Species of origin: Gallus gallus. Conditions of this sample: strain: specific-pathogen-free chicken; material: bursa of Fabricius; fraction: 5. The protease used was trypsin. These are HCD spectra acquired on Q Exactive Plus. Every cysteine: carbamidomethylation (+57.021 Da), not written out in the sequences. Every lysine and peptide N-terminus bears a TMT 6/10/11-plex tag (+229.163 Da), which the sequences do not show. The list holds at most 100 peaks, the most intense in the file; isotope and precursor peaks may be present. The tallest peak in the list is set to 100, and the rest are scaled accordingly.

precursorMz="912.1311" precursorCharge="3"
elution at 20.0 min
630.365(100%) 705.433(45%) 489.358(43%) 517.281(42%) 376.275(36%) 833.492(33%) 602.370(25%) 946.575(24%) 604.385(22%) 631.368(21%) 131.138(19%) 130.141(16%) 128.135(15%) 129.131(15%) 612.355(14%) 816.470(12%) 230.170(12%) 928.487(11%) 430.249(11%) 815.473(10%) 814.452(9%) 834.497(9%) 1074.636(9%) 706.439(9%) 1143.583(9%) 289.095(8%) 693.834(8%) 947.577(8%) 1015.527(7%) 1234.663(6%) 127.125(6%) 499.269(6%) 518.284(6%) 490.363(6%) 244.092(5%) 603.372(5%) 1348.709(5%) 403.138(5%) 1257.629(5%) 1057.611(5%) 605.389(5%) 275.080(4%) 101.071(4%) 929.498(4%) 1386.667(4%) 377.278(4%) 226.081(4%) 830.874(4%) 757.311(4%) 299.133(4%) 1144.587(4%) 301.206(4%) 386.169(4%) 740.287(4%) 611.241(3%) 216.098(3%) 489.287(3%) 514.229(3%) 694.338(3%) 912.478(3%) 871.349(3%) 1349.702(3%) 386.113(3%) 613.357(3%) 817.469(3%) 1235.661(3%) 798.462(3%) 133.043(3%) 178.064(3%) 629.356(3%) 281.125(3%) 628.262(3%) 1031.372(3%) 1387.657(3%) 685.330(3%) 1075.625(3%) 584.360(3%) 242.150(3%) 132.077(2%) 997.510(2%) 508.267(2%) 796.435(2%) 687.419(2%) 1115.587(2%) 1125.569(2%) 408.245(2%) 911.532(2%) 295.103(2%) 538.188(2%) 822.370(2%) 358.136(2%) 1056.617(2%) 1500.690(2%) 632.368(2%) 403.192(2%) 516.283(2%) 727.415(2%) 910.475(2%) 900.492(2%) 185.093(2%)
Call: AESIPSNSQNENCQLQTDLK
Probability correct: 0.99
Elemental formula: C107[13C]8H190N30[15N]2O42S
Theoretical neutral mass: 2733.3645 Da
Mass error: +2.5 ppm
Bond coverage: 19 of 19
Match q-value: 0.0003
From protein: Marker of proliferation Ki-67 (MKI67, A0A8V0XI12)
Residues: 1648-1667
Precursor neutral mass: 2733.371 Da
Stretches of unproven order: none
Peak labels:
101.071  imm Q
127.125  tag reporter
128.135  tag reporter
129.131  tag reporter
130.141  tag reporter
131.138  tag reporter
133.043  imm C(cam)
185.093  int(PS)
216.098  int(SQ)
226.081  int(NE-18)
230.170  intact tag
242.150  int(QL)
244.092  int(NE)
275.080  int(NC)
281.125  int(PSN-18)
289.095  int(CQ)
299.133  int(PSN)
301.206  b1
358.136  int(NEN)
376.275  y1
377.278  y1+i
386.169  int(PSNS)
403.138  int(NCQ)
408.245  y5-18^2
430.249  b2
489.287  a3
489.358  y2
490.363  y2+i
499.269  b3-18
517.281  b3
518.284  b3+i
602.370  a4
603.372  a4+i
604.385  y3
605.389  y3+i
612.355  b4-18
613.357  b4-18+i
630.365  b4
631.368  b4+i
632.368  b4+2i
687.419  y4-18
705.433  y4
706.439  y4+i
727.415  b5
796.435  b6-18
814.452  b6
815.473  y5-18
816.470  y5-17
817.469  y5-17+i
833.492  y5
834.497  y5+i
900.492  a7
910.475  b7-18
928.487  b7
929.498  b7+i
946.575  y6
947.577  y6+i
997.510  b8-18
1015.527  b8
1056.617  y7-18
1057.611  y7-17
1074.636  y7
1115.587  a9
1125.569  b9-18
1143.583  b9
1144.587  b9+i
1234.663  y8
1235.661  y8+i
1257.629  b10
1348.709  y9
1349.702  y9+i
1386.667  b11